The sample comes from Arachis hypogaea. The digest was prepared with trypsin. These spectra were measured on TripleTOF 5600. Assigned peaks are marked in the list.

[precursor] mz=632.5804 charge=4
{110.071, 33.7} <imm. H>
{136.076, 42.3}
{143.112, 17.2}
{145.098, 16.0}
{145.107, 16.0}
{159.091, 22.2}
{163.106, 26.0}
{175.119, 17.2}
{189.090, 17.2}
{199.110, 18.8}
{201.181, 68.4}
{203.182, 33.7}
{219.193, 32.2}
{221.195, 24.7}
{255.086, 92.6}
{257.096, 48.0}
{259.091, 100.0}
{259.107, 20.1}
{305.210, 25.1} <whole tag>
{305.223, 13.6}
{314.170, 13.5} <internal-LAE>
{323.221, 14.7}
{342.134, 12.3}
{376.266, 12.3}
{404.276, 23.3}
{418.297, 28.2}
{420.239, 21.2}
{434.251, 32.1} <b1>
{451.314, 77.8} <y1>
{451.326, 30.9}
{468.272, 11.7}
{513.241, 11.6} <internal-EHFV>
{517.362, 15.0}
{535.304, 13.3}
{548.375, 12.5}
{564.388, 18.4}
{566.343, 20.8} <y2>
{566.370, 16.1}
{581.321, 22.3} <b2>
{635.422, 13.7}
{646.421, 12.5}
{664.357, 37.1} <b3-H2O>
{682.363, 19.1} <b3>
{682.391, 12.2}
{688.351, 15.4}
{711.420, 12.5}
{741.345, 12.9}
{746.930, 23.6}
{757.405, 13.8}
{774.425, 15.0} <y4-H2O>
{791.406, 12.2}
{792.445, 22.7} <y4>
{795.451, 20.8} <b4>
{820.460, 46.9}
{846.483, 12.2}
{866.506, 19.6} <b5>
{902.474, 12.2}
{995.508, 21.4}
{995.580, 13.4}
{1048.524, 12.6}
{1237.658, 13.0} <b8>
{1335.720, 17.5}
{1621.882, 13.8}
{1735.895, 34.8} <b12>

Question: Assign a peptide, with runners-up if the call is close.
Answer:
1) [+304.2054]-EFTLAEIEHFVDPEDK[+304.2054] (99%)

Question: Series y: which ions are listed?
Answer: y1, y2 and y4.